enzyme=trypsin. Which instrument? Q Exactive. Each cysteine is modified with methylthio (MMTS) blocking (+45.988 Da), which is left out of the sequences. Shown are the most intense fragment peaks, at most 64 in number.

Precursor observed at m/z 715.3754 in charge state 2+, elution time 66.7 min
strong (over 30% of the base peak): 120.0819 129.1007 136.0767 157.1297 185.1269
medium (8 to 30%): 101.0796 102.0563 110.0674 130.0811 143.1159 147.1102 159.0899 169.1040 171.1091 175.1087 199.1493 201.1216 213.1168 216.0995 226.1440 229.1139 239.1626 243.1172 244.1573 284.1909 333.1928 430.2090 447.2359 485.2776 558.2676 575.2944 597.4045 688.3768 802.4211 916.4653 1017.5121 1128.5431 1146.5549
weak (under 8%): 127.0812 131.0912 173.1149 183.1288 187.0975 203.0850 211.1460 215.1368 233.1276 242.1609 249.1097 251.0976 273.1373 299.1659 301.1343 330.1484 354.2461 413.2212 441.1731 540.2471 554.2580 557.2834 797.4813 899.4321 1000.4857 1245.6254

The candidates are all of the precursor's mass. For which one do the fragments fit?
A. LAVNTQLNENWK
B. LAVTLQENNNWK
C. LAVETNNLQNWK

LAVETNNLQNWK, candidate C.

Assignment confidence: 0.99
Peak labels: 333.1928 -> y2, 447.2359 -> y3, 575.2944 -> y4, 688.3768 -> y5, 802.4211 -> y6, 916.4653 -> y7, 1017.5121 -> y8, 1146.5549 -> y9, 1245.6254 -> y10, 185.1269 -> b2, 129.1007 -> y1-H2O, 430.2090 -> y3-NH3, 557.2834 -> y4-H2O, 558.2676 -> y4-NH3, 899.4321 -> y7-NH3, 1000.4857 -> y8-NH3, 1128.5431 -> y9-H2O, 102.0563 -> imm(E), 159.0899 -> imm(W)